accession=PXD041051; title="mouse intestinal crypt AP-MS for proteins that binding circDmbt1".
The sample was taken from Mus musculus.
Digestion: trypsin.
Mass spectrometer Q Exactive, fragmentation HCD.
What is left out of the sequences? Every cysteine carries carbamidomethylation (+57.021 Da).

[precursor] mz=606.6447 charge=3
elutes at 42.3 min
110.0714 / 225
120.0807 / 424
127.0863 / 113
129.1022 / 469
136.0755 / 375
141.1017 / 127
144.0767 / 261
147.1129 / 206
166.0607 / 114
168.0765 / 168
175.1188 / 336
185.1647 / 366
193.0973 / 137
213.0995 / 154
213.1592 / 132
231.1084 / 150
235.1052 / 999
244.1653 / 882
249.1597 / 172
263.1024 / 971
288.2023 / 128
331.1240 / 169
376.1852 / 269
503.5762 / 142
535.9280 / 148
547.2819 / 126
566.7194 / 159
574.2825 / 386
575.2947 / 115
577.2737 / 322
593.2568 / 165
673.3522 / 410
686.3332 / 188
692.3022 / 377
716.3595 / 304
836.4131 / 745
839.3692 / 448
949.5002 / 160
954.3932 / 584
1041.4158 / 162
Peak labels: 175.1188: y(1)+, 547.2819: y(4)+, 686.3332: y(12)++, 503.5762: y(13)+++, 535.9280: y(14)+++, 213.1592: b(2)+, 185.1647: a(2)+, 110.0714: immonium H, 120.0807: immonium F
Ranked matches: {"VIPHFTATADAFKEDR": "high, 90%"}
Modifications: none | Explained intensity: 17% | Bond coverage: 5 of 15 | Protein match: Protein disulfide-isomerase A5 (Pdia5, Q921X9) | Protein positions: 430-445 | Neutral mass: 1816.912 Da | Residues the ladder does not order: V1-I2, F5-F12, K13-D15
Likely co-fragmented peptide: DFIYVSQDPK (2+), giving 147.1129: y(1)+, 244.1653: y(2)+, 263.1024: b(2)+, 376.1852: b(3)+, 574.2825: y(5)+, 673.3522: y(6)+, 836.4131: y(7)+, 949.5002: y(8)+